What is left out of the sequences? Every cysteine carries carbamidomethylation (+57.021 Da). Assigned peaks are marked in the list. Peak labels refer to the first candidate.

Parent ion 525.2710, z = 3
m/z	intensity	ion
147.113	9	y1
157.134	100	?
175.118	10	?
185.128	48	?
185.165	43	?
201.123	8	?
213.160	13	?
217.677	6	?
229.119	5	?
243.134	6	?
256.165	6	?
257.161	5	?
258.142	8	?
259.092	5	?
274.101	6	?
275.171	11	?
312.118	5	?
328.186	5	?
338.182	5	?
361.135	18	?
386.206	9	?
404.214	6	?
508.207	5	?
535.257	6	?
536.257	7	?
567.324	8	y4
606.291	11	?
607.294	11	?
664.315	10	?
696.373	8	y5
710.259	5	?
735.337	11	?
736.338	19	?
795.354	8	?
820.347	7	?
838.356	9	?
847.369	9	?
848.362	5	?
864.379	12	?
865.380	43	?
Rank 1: INHAAEELETYRK
ID confidence: 90%
Modifications: none
Chemical formula: C68H108N20O23
Error: +1.0 ppm
Explained intensity: 5%
Cleavages seen: 3 of 12
Observed mass: 1572.791 Da
Order not fixed by the main ion series: I1-L8, T10-R12
Looks chimeric with: ALEEAMEQK, charge 2, m/z 524.75; its peaks: 185.128 = b2; 275.171 = y2; 404.214 = y3; 535.257 = y4; 606.291 = y5; 735.337 = y6; 864.379 = y7

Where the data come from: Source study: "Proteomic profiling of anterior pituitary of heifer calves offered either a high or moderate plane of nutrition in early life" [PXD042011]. Sample: Bos taurus. Sample details: material: anterior pituitary; time: 21 weeks of age. Proteolysis was carried out with trypsin. Instrument: Q Exactive HF, HCD.